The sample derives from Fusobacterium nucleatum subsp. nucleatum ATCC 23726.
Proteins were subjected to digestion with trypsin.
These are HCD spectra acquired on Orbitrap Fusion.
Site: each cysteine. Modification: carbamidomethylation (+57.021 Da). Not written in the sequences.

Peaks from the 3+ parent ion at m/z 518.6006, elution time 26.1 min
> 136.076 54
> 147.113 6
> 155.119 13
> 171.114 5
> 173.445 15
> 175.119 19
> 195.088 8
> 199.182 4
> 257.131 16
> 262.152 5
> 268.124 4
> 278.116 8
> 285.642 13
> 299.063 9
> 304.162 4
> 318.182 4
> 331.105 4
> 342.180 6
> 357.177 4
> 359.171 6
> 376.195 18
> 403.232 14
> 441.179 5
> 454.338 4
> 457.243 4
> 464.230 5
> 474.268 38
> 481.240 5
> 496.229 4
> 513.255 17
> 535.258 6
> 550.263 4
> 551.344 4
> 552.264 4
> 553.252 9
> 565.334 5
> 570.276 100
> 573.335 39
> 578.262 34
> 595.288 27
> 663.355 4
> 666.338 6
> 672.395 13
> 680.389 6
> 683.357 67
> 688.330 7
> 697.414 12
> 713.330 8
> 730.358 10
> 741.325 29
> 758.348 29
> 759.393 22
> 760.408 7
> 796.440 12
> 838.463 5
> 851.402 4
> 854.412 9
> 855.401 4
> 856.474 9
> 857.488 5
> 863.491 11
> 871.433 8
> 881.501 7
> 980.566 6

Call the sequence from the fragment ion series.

Precursor record: m/z 518.6006 | charge 3+ | neutral mass 1552.780 Da.

Starting from water plus a proton (19.018), the y series reads from the C-terminus:
y1 175.119: +156.101 = R
y2 262.152: +87.033 = S
y3 376.195: +114.043 = N
y4 513.255: +137.060 = H
y5 570.276: +57.021 = G
y6 683.357: +113.081 = L/I
y7 796.440: +113.083 = L/I
The whole peptide (MH+) lies 757.35 above the last y ion, matching a gap, left open

b series read N-terminus first; origin at a proton (1.007):
b1 155.119: +154.112 = K with the terminal +26.02
b2 318.182: +163.063 = Y
b3 481.240: +163.058 = Y
b4 595.288: +114.048 = N
b5 758.348: +163.060 = Y
b6 871.433: +113.085 = L/I

Match: [+26.0157]-KYYNYLIGHNSR, calculated mass 1552.779 Da. Note that the steps do not separate L from I.

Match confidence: 90%
Fragment ions: 175.119 -> y1, 262.152 -> y2, 376.195 -> y3, 513.255 -> y4, 257.131 -> y4^2, 570.276 -> y5, 285.642 -> y5^2, 683.357 -> y6, 342.180 -> y6^2, 796.440 -> y7, 155.119 -> b1, 318.182 -> b2, 481.240 -> b3, 595.288 -> b4, 758.348 -> b5, 871.433 -> b6, 359.171 -> y3-NH3, 496.229 -> y4-NH3, 552.264 -> y5-H2O, 553.252 -> y5-NH3, 666.338 -> y6-NH3, 578.262 -> b4-NH3, 741.325 -> b5-NH3, 854.412 -> b6-NH3, 730.358 -> a5, 171.114 -> internal-IG, 195.088 -> internal-GH, 278.116 -> internal-YN, 441.179 -> internal-YYN, 136.076 -> Y immonium